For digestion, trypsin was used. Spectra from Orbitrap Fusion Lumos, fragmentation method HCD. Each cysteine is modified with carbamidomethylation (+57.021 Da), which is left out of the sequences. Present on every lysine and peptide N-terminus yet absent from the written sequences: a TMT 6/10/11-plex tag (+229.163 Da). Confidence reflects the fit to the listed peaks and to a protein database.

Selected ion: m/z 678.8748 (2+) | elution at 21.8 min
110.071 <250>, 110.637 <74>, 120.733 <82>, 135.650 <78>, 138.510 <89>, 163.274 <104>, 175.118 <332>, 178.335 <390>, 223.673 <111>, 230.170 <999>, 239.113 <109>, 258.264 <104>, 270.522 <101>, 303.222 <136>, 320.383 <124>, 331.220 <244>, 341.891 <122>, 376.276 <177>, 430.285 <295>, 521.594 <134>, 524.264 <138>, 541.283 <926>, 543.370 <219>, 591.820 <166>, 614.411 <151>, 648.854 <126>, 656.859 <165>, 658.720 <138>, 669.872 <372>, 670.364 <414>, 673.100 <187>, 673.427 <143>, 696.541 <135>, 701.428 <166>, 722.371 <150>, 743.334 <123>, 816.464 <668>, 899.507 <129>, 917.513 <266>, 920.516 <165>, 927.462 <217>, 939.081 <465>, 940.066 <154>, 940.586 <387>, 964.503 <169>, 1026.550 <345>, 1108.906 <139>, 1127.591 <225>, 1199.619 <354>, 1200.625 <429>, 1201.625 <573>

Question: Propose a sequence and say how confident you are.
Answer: TVLASDTHQR, 0.99

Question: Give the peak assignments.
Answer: H immonium at 110.071, y1+ at 175.118, tag ion at 230.170, int. TH at 239.113, a1+ at 303.222, b1+ at 331.220, b2+ at 430.285, y4-NH3+ at 524.264, y4+ at 541.283, b3+ at 543.370, b9++ at 591.820, b4+ at 614.411, precursor-H2O++ at 669.872, precursor-NH3++ at 670.364, b5+ at 701.428, y6+ at 743.334, b6+ at 816.464, b7-H2O+ at 899.507, b7+ at 917.513, y8+ at 927.462

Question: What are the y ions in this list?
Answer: y1, y4, y6 and y8.

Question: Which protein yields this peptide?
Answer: WD repeat-containing protein 26 (WDR26, Q9H7D7), residues 499 to 508.

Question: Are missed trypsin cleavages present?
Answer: No missed sites.

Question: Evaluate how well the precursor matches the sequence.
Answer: The m/z should be 678.8753 in theory, so the error is -0.7 ppm.